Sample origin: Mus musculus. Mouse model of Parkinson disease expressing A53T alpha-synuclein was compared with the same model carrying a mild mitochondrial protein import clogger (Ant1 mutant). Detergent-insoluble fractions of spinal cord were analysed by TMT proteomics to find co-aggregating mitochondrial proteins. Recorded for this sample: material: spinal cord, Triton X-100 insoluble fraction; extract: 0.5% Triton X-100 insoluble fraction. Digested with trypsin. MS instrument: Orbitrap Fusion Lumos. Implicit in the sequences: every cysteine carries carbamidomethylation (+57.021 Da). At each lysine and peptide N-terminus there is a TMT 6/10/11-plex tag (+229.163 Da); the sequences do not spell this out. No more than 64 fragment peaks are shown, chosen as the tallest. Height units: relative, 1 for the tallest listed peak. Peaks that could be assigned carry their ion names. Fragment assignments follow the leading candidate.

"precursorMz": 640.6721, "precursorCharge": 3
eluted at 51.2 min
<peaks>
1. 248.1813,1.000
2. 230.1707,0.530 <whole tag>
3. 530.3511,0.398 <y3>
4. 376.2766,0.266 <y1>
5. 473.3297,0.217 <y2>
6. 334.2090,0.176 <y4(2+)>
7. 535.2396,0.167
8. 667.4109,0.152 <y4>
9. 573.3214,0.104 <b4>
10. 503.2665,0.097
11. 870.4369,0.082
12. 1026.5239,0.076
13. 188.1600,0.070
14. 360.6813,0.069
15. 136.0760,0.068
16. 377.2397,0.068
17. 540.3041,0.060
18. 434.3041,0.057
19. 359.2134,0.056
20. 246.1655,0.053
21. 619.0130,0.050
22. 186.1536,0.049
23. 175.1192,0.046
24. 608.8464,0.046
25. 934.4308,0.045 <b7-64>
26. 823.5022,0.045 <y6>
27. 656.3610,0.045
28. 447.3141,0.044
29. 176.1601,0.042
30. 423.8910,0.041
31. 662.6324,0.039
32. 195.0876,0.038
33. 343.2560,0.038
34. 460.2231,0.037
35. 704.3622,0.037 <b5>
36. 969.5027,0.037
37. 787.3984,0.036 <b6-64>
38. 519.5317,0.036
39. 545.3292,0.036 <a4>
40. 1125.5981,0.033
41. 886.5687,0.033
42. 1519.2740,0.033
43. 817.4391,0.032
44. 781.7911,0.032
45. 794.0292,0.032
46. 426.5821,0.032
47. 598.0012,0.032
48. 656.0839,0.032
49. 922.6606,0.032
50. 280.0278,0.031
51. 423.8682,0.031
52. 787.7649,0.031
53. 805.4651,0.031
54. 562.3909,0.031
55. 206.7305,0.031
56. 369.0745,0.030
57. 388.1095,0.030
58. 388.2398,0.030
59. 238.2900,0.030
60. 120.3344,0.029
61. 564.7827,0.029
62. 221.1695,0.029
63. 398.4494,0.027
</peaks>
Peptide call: AGTNMM(ox)M(ox)VGVHGPK
Conf.: medium
Lower-ranked matches: AGTNM(ox)MM(ox)VGVHGPK - very low; AGTNM(ox)M(ox)MVGVHGPK - very low